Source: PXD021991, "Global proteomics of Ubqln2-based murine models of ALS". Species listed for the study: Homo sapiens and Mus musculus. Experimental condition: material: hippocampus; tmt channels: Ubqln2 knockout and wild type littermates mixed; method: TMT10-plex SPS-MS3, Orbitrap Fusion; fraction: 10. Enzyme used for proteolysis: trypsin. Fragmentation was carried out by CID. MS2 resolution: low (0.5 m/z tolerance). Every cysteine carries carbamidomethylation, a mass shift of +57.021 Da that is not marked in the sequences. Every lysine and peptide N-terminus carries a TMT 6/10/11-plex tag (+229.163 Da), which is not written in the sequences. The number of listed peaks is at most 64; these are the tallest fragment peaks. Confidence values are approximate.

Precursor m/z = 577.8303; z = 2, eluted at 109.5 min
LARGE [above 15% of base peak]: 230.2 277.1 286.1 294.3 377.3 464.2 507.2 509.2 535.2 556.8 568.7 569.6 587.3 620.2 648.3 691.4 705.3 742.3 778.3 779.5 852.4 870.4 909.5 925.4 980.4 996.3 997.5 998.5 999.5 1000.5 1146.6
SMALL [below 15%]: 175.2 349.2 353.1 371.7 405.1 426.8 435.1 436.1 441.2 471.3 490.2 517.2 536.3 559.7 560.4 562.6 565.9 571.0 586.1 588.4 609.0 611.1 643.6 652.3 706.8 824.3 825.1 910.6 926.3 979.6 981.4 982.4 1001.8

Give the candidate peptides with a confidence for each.
FSALGFGAR (confidence 99%)

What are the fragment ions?
568.7 p-H2O++, 778.3 y8, 705.3 b5, 980.4 b8, 648.3 b4, 377.3 b1, 852.4 b6, 909.5 b7, 507.2 y5 or a3, 691.4 y7, 535.2 b3, 464.2 b2, 286.1 y3-NH3, 620.2 y6, 349.2 a1, 981.4 b8 M+1, 910.6 b7 M+1, 490.2 y5-NH3, 436.1 a2, 517.2 b3-H2O